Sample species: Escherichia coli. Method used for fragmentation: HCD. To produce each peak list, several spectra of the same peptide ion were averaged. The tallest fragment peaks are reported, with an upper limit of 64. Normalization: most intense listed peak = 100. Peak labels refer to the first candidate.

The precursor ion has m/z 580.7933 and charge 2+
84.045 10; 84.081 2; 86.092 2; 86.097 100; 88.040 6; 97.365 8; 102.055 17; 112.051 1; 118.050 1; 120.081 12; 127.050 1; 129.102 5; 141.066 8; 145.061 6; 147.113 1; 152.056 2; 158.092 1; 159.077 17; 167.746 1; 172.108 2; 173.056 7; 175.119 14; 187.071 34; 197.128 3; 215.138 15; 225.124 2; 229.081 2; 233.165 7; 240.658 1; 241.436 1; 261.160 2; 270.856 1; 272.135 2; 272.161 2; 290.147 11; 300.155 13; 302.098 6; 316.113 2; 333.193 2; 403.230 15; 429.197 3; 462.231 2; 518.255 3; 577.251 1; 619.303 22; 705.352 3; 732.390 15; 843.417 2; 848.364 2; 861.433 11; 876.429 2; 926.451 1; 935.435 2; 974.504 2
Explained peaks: 175.119 (y1); 290.147 (y2); 403.230 (y3); 518.255 (y4); 619.303 (y5); 732.390 (y6); 861.433 (y7); 974.504 (y8); 187.071 (b2); 300.155 (b3); 429.197 (b4); 158.092 (y1-NH3); 272.135 (y2-H2O); 843.417 (y7-H2O); 159.077 (a2); 272.161 (a3); 197.128 (internal IT-H2O); 215.138 (internal IT); 84.045 (imm E-H2O); 86.097 (imm L/I); 88.040 (imm D); 102.055 (imm E)
Matches: {"GELEITDIN[Deamidated]R": "99%"}
Formula: C48H81N13O20
Cleavages seen: 8 of 9
Source protein: Glucose-1-phosphate thymidylyltransferase 1 (rfbA, P37744)
Residues: 196-205
Taxon: Escherichia coli